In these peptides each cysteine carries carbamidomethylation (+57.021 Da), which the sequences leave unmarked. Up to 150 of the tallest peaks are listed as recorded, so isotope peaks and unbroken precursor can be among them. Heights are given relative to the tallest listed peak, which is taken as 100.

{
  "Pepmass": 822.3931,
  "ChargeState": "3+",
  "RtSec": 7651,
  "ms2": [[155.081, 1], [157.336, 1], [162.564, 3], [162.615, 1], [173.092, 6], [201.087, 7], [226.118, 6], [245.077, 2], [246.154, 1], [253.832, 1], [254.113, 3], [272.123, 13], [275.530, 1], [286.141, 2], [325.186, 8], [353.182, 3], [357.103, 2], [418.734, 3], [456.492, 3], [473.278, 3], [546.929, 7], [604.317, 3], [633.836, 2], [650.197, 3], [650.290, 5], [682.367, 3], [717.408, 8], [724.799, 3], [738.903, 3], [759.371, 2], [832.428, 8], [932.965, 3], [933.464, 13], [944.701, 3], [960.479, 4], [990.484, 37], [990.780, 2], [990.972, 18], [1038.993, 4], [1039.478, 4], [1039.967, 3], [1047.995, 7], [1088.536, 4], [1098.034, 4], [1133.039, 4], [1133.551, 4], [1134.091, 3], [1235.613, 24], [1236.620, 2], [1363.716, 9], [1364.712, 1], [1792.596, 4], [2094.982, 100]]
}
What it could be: {"EAAVDN[Deamidated]GSDELKFQQDLMNIAR": 0.95}
Mods: deamidation on N6
Formula: C103H165N29O39S
Bonds covered: 15 of 21
Protein match: T-complex protein 1 subunit beta (LOC113048327, A0A6P6K174)
Order not shown by the fragments: E1-A2, G7-E10, N19-I20, A21-R22
What each peak is: a2 173.092 | b2 201.087 | int DE 245.077 | y2 246.154 | b3-H2O 254.113 | b3 272.123 | int AVD 286.141 | b4-H2O 353.182 | y4 473.278 | y5 604.317 | y11 2+ 682.367 | y6 717.408 | y12 2+ 738.903 | y7 832.428 | y16 2+ 932.965 | y8 960.479 | y17 2+ 990.484 | y18-H2O 2+ 1038.993 | y18-NH3 2+ 1039.478 | y18 2+ 1047.995 | y9 1088.536 | y20 2+ 1133.039 | y10 1235.613 | y10 13C 1236.620 | y11 1363.716 | y11 13C 1364.712 | y18 2094.982

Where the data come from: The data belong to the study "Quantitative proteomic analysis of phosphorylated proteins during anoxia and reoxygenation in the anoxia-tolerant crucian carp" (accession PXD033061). The analysed material came from Carassius carassius. Experimental condition: material: brain; extract: phosphopeptides (TiO2 enrichment). Protease used: trypsin. The data come from Q Exactive.